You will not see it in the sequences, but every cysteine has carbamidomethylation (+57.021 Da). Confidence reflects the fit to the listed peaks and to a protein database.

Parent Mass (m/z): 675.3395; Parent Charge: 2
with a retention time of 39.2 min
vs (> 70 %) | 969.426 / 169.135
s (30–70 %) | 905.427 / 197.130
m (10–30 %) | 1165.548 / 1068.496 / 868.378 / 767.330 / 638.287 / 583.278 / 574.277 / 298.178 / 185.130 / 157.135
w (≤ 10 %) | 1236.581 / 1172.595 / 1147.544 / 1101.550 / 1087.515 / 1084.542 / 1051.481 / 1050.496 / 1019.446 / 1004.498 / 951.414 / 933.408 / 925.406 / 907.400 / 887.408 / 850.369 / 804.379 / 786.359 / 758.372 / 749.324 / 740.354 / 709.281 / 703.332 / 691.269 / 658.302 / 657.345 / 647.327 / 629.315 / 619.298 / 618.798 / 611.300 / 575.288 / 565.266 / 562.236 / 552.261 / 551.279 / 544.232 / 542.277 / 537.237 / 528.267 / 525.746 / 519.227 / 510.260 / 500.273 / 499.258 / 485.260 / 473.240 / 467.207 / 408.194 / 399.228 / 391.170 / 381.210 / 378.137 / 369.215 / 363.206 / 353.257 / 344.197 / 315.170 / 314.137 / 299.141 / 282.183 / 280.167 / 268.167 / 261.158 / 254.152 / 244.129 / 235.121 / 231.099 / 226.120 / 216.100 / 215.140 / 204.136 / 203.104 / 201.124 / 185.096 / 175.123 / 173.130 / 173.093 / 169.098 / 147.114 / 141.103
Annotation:
mz,ion
141.10,internal AP-CO
147.11,y1
157.14,a2
169.10,internal AP
169.14,internal PV-CO
173.13,internal VT-CO
185.13,b2
197.13,internal PV
201.12,internal VT
203.10,internal TT
231.10,internal TE
244.13,y2-NH3
261.16,y2
268.17,internal APV
280.17,internal PVT-H2O
282.18,b3
298.18,internal PVT
344.20,y3-CH4SO
369.22,internal APVT
378.14,internal TEM[+15.9949]
391.17,y3-NH3
399.23,internal PVTT
408.19,y3
473.24,y4-CH4SO
519.23,y4-H2O
525.75,y9-H2O 2+
528.27,internal PVTTE
537.24,y4
551.28,y10-CH4SO 2+
574.28,y10-H2O 2+
583.28,y10 2+
618.80,y11 2+
619.30,y11 2+ 13C
629.32,internal PVTTET
638.29,y5
703.33,y6-CH4SO
749.32,y6-H2O
767.33,y6
804.38,y7-CH4SO
850.37,y7-H2O
868.38,y7
905.43,y8-CH4SO
951.41,y8-H2O
969.43,y8
1004.50,y9-CH4SO
1068.50,y9
1101.55,y10-CH4SO
1147.54,y10-H2O
1165.55,y10
1172.60,y11-CH4SO
1236.58,y11
Ranking:
* IAPVTTETEM[+15.9949]NK: almost certain
Formula: C56H96N14O22S
Calculated mass: 1348.6544 Da
Cleavages seen: 11 of 11
Neutral mass: 1348.664 Da

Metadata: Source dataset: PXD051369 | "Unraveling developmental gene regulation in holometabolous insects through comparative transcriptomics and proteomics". Sample source (organism): Bombyx mori. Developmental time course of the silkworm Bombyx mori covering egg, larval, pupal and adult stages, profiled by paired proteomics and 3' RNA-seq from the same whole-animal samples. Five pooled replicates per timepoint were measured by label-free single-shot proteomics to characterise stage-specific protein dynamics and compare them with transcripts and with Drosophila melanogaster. The sample: material: whole animal; time: egg, freshly laid (white); stage: egg. enzyme=trypsin. Acquired on Orbitrap Exploris 480 with HCD.